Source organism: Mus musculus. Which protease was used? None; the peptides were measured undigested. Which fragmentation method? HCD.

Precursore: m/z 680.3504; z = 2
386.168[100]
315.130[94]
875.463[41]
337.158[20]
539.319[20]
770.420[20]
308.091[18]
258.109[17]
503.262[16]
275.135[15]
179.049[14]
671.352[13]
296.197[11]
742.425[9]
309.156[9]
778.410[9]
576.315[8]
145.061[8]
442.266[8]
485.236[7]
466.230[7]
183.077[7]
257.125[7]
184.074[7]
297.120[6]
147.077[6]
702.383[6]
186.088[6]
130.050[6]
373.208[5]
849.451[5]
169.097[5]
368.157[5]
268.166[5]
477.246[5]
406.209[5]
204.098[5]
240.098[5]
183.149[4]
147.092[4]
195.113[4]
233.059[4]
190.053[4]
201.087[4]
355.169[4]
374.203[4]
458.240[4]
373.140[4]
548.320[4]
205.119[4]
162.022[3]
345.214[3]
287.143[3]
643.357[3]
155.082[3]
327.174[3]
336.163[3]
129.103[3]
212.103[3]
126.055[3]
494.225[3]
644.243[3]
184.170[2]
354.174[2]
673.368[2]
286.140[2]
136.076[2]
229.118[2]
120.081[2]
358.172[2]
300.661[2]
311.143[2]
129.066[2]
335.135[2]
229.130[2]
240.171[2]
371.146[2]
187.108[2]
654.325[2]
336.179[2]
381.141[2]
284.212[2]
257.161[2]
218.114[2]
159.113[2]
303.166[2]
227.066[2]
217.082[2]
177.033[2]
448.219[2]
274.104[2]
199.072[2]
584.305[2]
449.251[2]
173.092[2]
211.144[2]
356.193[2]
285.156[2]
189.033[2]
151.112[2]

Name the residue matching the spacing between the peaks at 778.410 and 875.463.
Delta = 97.053; match: proline (P) (residue mass 97.053).

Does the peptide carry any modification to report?
Yes, list acetylation on the N-terminus.

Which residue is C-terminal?
S (serine).

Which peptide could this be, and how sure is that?
[+42.0106]-SAGGAVPPPPNPAVS
Probability: 99%
Next best: none found

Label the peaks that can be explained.
205.119 y2
373.208 y4
584.305 y6
778.410 y8
875.463 y9
130.050 b1
201.087 b2
258.109 b3
315.130 b4
386.168 b5
485.236 b6
187.108 y2-H2O
183.077 b2-H2O
240.098 b3-H2O
297.120 b4-H2O
368.157 b5-H2O
173.092 a2
358.172 a5
129.066 internal AG
169.097 internal PA
186.088 internal AGG
195.113 internal PP
212.103 internal PN
257.125 internal AGGA
268.166 internal AVP
285.156 internal GGAV
309.156 internal PPN
406.209 internal PPPN
477.246 internal PPNPA
503.262 internal PPPPN
576.315 internal PPNPAV
Likely co-fragmented peptide: EDGPIFYPPPTK, 2+, precursor 680.84. Ions: y3 345.214, y4 442.266, y5 539.319, y6 702.383, y7 849.451